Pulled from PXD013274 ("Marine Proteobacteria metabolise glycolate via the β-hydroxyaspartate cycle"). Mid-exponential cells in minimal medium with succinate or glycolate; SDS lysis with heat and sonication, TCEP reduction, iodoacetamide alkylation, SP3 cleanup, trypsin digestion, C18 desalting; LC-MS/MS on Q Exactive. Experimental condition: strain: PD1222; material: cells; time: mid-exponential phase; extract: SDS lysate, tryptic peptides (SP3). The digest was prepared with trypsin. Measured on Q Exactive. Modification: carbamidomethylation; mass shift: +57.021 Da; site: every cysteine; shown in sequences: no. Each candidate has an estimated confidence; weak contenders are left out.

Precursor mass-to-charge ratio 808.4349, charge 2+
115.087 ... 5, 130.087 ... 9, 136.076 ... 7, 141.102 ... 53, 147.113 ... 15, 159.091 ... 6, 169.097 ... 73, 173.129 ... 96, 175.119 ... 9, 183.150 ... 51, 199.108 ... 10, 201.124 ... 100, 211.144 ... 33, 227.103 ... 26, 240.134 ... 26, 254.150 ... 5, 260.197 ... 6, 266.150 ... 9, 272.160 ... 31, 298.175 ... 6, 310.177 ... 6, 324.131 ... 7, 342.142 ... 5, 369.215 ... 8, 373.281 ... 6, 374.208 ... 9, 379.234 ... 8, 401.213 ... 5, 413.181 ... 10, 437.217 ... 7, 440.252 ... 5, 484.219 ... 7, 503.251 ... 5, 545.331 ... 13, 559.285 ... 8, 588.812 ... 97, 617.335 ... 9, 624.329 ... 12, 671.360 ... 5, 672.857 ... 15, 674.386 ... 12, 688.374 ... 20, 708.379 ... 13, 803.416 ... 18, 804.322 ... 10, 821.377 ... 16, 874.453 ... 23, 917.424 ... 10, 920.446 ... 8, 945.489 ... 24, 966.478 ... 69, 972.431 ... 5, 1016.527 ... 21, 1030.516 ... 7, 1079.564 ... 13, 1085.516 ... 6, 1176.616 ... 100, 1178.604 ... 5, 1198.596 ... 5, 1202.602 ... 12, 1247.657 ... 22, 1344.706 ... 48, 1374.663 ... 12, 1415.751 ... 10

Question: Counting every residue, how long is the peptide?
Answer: 15 residues in total.

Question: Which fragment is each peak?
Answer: 147.113 y1 +K; 260.197 y2 +I; 373.281 y3 +L; 545.331 y5 +GD; 803.416 y7 +EE; 966.478 y8 +Y; 1079.564 y9 +I; 1176.616 y10 +P; 588.812 y10²⁺; 1247.657 y11 +A; 624.329 y11²⁺; 1344.706 y12 +P; 672.857 y12²⁺; 1415.751 y13 +A; 708.379 y13²⁺; 201.124 b2 +SI; 272.160 b3 +A; 369.215 b4 +P; 440.252 b5 +A; 130.087 y1-NH3; 254.150 b3-H2O; 173.129 a2; 141.102 int. AP-CO; 169.097 int. AP; 183.150 int. PI-CO; 211.144 int. PI; 240.134 int. APA; 266.150 int. PAP; 374.208 int. PIY; 379.234 int. PAPI; 503.251 int. PIYE; 136.076 imm. Y

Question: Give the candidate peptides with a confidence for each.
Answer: SIAPAPIYEEGDLIK
Est. probability: 99%

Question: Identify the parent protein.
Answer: Ribonuclease E (rne, A1B6A5), residues 322 to 336.

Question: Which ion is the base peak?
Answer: m/z 1176.616 is identified as y10, representing the last 10 residues (PIYEEGDLIK), charge 1+.

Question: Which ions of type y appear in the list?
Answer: y1, y2, y3, y5, y7, y8, y9, y10, y11, y12 and y13.

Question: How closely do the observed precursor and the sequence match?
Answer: Calc. m/z 808.4325, error +2.9 ppm.